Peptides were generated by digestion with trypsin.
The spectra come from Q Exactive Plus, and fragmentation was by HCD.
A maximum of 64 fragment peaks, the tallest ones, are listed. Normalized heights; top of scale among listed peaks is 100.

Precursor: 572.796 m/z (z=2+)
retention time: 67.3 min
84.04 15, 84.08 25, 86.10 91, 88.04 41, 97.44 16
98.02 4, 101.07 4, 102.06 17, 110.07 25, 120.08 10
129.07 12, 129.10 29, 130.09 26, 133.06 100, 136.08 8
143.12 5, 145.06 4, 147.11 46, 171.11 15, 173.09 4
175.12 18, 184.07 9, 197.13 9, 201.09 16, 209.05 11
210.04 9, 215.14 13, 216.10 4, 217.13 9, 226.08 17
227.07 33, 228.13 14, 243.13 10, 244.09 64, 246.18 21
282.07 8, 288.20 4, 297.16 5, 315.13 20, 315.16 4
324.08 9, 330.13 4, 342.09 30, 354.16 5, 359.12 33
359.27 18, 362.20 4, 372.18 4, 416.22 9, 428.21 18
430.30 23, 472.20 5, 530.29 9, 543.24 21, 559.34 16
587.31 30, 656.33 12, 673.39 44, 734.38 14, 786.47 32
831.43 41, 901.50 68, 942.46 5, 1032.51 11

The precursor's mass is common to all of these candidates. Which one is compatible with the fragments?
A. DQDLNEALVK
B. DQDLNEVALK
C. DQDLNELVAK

The peptide is DQDLNEALVK (A). Series b and y, matched ions: 11 for A, 9 for B and 9 for C.

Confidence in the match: 99%
Marked peaks:
m/z 84.04: imm E-H2O
m/z 84.08: imm K-NH3
m/z 86.10: imm L/I
m/z 88.04: a1
m/z 101.07: imm Q
m/z 102.06: imm E
m/z 129.10: y1-H2O
m/z 130.09: y1-NH3
m/z 147.11: y1
m/z 173.09: EA-CO internal
m/z 201.09: EA internal
m/z 216.10: a2
m/z 226.08: b2-H2O
m/z 227.07: b2-NH3
m/z 244.09: b2
m/z 246.18: y2
m/z 315.13: NEA internal
m/z 342.09: b3-NH3
m/z 359.12: b3
m/z 359.27: y3
m/z 428.21: LNEA internal
m/z 430.30: y4
m/z 472.20: b4
m/z 559.34: y5
m/z 673.39: y6
m/z 786.47: y7
m/z 901.50: y8
Probably mixed in: LGGSPFGPAGTGK (2+, m/z 573.30): b2 171.11, b3 228.13, y4 362.20, y6 530.29, y7 587.31, y8 734.38, y9 831.43, y12 1032.51